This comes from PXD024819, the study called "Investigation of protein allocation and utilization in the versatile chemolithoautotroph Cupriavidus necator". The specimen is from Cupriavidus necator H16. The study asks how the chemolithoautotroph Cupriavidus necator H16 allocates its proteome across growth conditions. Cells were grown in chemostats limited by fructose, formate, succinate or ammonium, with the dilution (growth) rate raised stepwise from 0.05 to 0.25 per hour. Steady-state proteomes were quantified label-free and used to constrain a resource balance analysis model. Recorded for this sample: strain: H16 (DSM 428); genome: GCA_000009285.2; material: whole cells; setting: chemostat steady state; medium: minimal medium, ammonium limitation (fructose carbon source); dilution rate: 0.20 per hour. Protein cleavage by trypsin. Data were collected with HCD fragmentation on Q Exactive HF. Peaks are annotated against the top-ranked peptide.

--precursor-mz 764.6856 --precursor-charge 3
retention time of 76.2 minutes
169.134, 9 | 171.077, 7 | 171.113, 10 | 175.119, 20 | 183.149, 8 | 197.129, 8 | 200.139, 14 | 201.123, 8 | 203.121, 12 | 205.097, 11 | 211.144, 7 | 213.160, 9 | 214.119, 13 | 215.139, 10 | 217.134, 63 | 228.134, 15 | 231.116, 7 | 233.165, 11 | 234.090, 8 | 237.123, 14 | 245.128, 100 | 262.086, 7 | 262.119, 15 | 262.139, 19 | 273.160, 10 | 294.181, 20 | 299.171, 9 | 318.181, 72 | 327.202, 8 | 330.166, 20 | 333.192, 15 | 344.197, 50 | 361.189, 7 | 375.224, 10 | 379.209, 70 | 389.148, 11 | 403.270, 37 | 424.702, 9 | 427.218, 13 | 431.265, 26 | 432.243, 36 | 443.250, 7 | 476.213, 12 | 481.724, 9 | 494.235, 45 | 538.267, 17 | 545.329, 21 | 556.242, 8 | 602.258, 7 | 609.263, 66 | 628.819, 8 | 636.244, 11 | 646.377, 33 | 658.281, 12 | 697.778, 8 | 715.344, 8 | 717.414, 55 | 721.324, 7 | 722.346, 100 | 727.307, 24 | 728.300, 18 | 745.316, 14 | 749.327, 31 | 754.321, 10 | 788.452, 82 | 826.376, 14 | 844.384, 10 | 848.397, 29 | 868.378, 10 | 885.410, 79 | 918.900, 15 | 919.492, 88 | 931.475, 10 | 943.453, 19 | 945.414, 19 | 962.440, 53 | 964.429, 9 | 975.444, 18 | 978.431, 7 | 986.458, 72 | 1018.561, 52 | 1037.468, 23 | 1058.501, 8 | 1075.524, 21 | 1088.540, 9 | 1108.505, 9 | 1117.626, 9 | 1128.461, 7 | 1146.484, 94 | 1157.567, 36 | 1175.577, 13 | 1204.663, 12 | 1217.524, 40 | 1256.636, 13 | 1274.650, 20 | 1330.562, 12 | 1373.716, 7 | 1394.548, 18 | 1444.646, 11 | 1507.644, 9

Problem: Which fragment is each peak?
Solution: [(722.346, "y6"), (1146.484, "y9"), (885.410, "y7"), (986.458, "y8"), (379.209, "y3"), (609.263, "y5"), (962.440, "b9"), (494.235, "y4"), (1217.524, "y10"), (749.327, "b7"), (848.397, "b8"), (1075.524, "b10"), (175.119, "y1"), (945.414, "b9-NH3"), (333.192, "a4"), (262.119, "b3"), (214.119, "GGV internal"), (476.213, "b5"), (636.244, "b6"), (205.097, "b2"), (1444.646, "y12"), (389.148, "DC(+57.02)L internal"), (868.378, "y7-NH3"), (299.171, "NLA internal"), (327.202, "LVN internal"), (1058.501, "b10-NH3"), (361.189, "b4")]

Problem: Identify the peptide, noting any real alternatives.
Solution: FGGVDC(+57.02)LVNLAC(+57.02)TYLDDGFR 99%
Apparently also in the isolation window: IGFIPLTDC(+57.02)ASVVMAATLGLDK, charge 3, m/z 764.74; its peaks: b2 171.113, y2 262.139, b3 318.181, y3 375.224, b4 431.265, y4 432.243, y5 545.329, y6 646.377, y7 717.414, y8 788.452, y9 919.492, y10 1018.561, b10 1088.540, y11 1117.626, b11 1175.577, y12 1204.663, b12 1274.650, b13 1373.716